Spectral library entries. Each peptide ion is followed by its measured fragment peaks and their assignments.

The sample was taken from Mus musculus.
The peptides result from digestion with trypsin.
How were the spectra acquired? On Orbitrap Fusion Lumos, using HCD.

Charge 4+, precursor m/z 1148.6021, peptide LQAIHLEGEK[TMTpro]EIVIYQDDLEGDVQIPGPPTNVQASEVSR
101.071|4 imm. Q
110.071|5 imm. H
136.076|10 imm. Y
155.081|12 PG internal
175.119|6 y1
178.259|15
228.134|7 VQ internal
242.150|13 b2
243.134|5 LE internal
251.150|6 IH internal
262.151|6 y2
284.087|4 EGD-H2O internal
292.129|10 YQ internal
302.098|4 EGD internal
313.187|19 b3
344.145|4 DDL internal
359.120|6 QDD internal
361.219|5 y3
426.271|4 b4
432.225|5
522.182|9 YQDD internal
535.336|4 a5
563.330|12 b5
577.294|8 y5
594.304|5 y11++
635.265|6
642.831|72 y12++
648.332|11 y6
656.365|6
663.343|5
670.380|5
671.338|5 y13++
676.414|9 b6
712.416|4 b10++
712.912|5 b10++ iso1
719.868|30 y14++
726.922|7
762.443|4
776.389|20 y7
776.937|28 b11++
777.450|12
805.458|7 b7
819.482|8
833.478|33 b12++
875.457|10 y8
877.458|4
883.013|47 b13++
939.554|23 b14++
960.569|4
989.500|11 y9
990.543|6
991.524|5 b9
1021.086|9 b15++
1085.113|4 b16++
1089.608|4
1090.540|8 y10
1187.602|27 y11
1200.139|8 b18++
1200.645|15 b18++ iso1
1202.699|6
1284.658|12 y12
1341.673|11 y13
1421.703|6 y14-NH3
1438.729|100 y14
Assignment confidence: 99%